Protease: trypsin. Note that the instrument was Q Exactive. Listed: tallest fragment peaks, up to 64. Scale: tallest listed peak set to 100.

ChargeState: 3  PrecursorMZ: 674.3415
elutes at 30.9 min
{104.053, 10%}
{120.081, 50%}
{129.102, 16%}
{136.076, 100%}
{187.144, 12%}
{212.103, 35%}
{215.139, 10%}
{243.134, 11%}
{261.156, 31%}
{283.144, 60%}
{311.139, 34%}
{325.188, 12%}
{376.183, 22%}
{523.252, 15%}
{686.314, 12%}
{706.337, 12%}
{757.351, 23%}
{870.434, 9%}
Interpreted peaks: 261.156: y3; 376.183: y4; 523.252: y5; 686.314: y6; 757.351: y7; 870.434: y8; 311.139: b2; 129.102: y1-H2O; 283.144: a2; 187.144: int. TI-CO; 212.103: int. PN; 215.139: int. TI; 325.188: int. PNI; 120.081: imm. F; 136.076: imm. Y
Peptide call: YFVTPNINTTIAYFDGGK
Match confidence: 90%
PTMs: none
Molecular formula: C95H137N21O28
Monoisotopic mass: 2019.9942 Da
Matched intensity: 93%
Backbone bonds with an ion: 7 of 17
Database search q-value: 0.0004
Precursor neutral mass: 2020.003 Da
Residues whose order the peaks leave open: Y1-F2, V3-T10, G16-K18